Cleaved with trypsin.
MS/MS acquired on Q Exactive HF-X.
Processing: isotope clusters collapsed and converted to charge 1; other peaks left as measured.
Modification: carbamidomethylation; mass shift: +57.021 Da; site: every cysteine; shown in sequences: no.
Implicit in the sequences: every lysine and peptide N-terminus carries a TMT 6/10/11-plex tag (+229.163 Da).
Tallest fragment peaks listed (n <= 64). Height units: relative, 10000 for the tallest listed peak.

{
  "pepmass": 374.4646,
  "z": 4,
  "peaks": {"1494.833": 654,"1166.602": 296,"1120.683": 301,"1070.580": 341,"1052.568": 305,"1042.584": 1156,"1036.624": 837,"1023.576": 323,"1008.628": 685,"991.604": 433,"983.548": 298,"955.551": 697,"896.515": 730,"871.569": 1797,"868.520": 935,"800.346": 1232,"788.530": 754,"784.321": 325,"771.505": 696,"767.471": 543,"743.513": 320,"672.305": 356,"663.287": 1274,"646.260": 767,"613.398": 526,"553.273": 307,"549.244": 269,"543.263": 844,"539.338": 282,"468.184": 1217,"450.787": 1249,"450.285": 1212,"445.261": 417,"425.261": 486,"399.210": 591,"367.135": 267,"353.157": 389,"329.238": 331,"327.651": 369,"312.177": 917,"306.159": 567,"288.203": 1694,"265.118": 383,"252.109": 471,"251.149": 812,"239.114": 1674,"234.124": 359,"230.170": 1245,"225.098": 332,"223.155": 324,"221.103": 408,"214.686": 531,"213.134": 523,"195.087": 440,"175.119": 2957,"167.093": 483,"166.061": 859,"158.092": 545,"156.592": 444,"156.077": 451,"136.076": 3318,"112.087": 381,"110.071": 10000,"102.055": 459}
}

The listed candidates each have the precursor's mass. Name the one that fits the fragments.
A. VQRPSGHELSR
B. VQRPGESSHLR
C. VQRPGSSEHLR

Answer: B
Per candidate, the matched b and y ions number 4 for A, 11 for B and 9 for C.

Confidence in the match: 0.99
Explained peaks:
m/z 102.06: Imm-E
m/z 110.07: Imm-H
m/z 112.09: Imm-R-NH3
m/z 158.09: y1-NH3
m/z 175.12: y1
m/z 213.13: y3^2
m/z 230.17: whole tag
m/z 288.20: y2
m/z 329.24: b1
m/z 425.26: y3
m/z 613.40: b3
m/z 767.47: b5
m/z 868.52: a6
m/z 896.52: b6
m/z 955.55: a7
m/z 983.55: b7
m/z 1042.58: a8
m/z 1052.57: b8-H2O
m/z 1070.58: b8
m/z 1166.60: y10
m/z 1494.83: prec